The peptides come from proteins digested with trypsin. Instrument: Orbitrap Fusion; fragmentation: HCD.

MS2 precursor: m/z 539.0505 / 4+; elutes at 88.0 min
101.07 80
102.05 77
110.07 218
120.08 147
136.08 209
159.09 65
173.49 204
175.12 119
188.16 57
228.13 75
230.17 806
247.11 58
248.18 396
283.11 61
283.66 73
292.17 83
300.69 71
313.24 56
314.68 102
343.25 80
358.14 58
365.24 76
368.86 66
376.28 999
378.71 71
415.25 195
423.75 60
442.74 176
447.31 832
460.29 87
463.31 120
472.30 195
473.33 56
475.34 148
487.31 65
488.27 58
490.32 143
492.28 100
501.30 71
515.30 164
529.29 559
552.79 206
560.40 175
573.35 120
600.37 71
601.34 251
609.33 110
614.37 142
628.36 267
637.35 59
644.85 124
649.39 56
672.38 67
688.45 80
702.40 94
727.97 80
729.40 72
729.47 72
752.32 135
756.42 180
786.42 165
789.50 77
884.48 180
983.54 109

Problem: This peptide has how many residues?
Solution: 16 residues.

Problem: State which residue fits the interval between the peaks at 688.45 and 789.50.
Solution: The gap amounts to 101.05; the matching residue is threonine (T) at residue mass 101.05.

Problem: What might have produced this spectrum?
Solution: (+229.16)-GQNVQQVM(+15.99)YATGALAK(+229.16) - 0.99

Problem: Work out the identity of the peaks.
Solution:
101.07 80 Imm-Q
102.05 77 none
110.07 218 none
120.08 147 none
136.08 209 Imm-Y
159.09 65 none
173.49 204 none
175.12 119 none
188.16 57 none
228.13 75 none
230.17 806 cleaved tag
247.11 58 none
248.18 396 none
283.11 61 none
283.66 73 none
292.17 83 none
300.69 71 none
313.24 56 none
314.68 102 none
343.25 80 none
358.14 58 none
365.24 76 none
368.86 66 none
376.28 999 y1
378.71 71 none
415.25 195 b2
423.75 60 none
442.74 176 none
447.31 832 y2
460.29 87 none
463.31 120 none
472.30 195 none
473.33 56 none
475.34 148 none
487.31 65 none
488.27 58 none
490.32 143 none
492.28 100 none
501.30 71 a3
515.30 164 none
529.29 559 b3
552.79 206 none
560.40 175 y3
573.35 120 none
600.37 71 a4
601.34 251 none
609.33 110 none
614.37 142 none
628.36 267 b4
637.35 59 none
644.85 124 none
649.39 56 none
672.38 67 none
688.45 80 y5
702.40 94 none
727.97 80 none
729.40 72 none
729.47 72 none
752.32 135 none
756.42 180 b5
786.42 165 none
789.50 77 y6
884.48 180 b6
983.54 109 b7
Probable co-eluting peptide: (+229.16)-LEEAGGATSVQIEM(+15.99)NK(+229.16), charge 4, m/z 538.54; its peaks: b2 472.30 | y2 490.32 | b3 601.34 | y3 637.35 | b4 672.38 | b5 729.40 | b6 786.42